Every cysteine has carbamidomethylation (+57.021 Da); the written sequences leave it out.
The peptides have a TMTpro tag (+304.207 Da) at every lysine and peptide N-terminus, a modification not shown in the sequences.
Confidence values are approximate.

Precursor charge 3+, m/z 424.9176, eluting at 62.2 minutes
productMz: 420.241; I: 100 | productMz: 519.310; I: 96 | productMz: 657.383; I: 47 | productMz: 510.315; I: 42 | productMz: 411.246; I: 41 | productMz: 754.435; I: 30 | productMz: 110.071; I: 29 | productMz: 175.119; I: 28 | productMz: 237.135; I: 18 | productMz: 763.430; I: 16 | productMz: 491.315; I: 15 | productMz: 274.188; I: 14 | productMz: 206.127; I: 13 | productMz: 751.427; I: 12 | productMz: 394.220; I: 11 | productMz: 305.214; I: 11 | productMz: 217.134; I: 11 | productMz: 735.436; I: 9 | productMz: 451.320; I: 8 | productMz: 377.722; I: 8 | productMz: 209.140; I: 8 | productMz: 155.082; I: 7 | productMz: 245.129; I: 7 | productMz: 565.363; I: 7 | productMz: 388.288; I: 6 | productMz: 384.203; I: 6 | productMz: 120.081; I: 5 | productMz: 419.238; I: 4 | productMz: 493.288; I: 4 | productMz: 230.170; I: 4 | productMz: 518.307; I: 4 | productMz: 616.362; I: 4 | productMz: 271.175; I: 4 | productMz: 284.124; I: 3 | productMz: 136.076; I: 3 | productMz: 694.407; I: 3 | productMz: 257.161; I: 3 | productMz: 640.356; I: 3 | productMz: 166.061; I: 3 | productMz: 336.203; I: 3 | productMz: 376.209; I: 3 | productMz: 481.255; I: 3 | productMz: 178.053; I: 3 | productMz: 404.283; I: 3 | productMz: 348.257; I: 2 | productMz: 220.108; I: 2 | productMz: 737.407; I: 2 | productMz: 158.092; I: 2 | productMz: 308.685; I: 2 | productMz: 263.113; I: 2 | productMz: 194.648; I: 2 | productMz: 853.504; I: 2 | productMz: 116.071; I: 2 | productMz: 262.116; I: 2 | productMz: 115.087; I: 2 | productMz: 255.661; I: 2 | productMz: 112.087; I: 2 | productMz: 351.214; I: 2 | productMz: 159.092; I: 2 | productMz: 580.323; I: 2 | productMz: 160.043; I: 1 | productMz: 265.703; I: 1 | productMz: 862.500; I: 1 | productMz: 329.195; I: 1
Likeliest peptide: DVPFVHVR 99%
Elemental formula: C53[13C]7H94N14[15N]2O14
Error: -0.1 ppm
Share of listed intensity explained: 87%
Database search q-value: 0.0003
Protein: Nebulin (Neb, A0A571BF58)
Residues: 5727-5734
Organism: Mus musculus
Measured neutral mass: 1271.731 Da
Matched peaks: 110.071 [imm. H], 112.087 [imm. R-NH3], 120.081 [imm. F], 158.092 [y1-NH3], 175.119 [y1], 206.127 [y3^2+], 209.140 [internal-VH-CO], 217.134 [internal-PF-CO], 237.135 [internal-VH], 245.129 [internal-PF], 255.661 [y4^2+], 257.161 [y2-NH3], 274.188 [y2], 305.214 [intact tag], 329.195 [y5^2+], 336.203 [internal-VHV], 377.722 [y6^2+], 384.203 [internal-FVH], 394.220 [y3-NH3], 411.246 [y3], 419.238 [p-NH3^3+], 420.241 [b1], 481.255 [internal-PFVH], 491.315 [a2], 493.288 [y4-NH3], 510.315 [y4], 519.310 [b2], 580.323 [internal-PFVHV], 616.362 [b3], 640.356 [y5-NH3], 657.383 [y5], 735.436 [a4], 737.407 [y6-NH3], 754.435 [y6], 763.430 [b4], 853.504 [y7], 862.500 [b5]

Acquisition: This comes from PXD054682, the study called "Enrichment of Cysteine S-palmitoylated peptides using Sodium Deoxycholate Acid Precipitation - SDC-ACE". The study's record names Acyrthosiphon pisum and Mus musculus. Sample details: material: tissue membrane protein fraction (pooled TMT mix of six tissues); tmt channels: kidney, heart, brain, liver, brown adipose tissue, white adipose tissue (2 replicates each), tissue mixture; extract: SDC-ACE enriched de-palmitoylated peptides; method: TMTpro labelling, high pH RP fractionation, Orbitrap Exploris 480, HCD; fraction: high pH fraction 05. The digesting enzyme was trypsin. Fragmented by HCD.